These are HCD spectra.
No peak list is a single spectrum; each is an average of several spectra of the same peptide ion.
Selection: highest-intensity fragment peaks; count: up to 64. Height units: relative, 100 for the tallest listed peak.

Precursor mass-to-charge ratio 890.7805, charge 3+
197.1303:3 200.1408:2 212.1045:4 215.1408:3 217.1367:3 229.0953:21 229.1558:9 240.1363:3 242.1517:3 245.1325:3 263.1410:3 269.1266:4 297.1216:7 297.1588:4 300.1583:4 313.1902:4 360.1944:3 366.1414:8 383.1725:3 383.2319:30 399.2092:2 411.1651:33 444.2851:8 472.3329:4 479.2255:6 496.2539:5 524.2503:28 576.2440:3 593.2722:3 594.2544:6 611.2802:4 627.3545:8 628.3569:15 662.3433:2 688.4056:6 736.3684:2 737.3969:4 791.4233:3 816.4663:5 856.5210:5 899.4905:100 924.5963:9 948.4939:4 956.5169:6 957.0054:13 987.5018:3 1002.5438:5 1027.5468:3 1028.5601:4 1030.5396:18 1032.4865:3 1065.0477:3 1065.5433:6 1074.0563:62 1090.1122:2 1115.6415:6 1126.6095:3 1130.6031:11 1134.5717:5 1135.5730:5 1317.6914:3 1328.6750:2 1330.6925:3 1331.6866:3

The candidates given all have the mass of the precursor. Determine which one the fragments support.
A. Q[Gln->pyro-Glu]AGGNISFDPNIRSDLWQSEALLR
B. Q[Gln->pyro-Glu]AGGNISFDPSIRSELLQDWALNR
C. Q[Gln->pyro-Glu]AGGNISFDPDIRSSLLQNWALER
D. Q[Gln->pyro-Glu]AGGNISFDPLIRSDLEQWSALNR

Candidate A.

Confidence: high
Identified fragments: y4 (472.3329), y6 (688.4056), y7 (816.4663), y8 (1002.5438), y11 (1317.6914), y12^2 (737.3969), y15^2 (899.4905), y16^2 (957.0054), y17^2 (1030.5396), y18^2 (1074.0563), y19^2 (1130.6031), b4 (297.1216), b5 (411.1651), b6 (524.2503), b7 (611.2802), y16-NH3^2 (948.4939), y18-H2O^2 (1065.0477), y18-NH3^2 (1065.5433), b7-H2O (593.2722), b7-NH3 (594.2544), a3 (212.1045), a4 (269.1266), a5 (383.1725), a6 (496.2539), internal GGN (229.0953)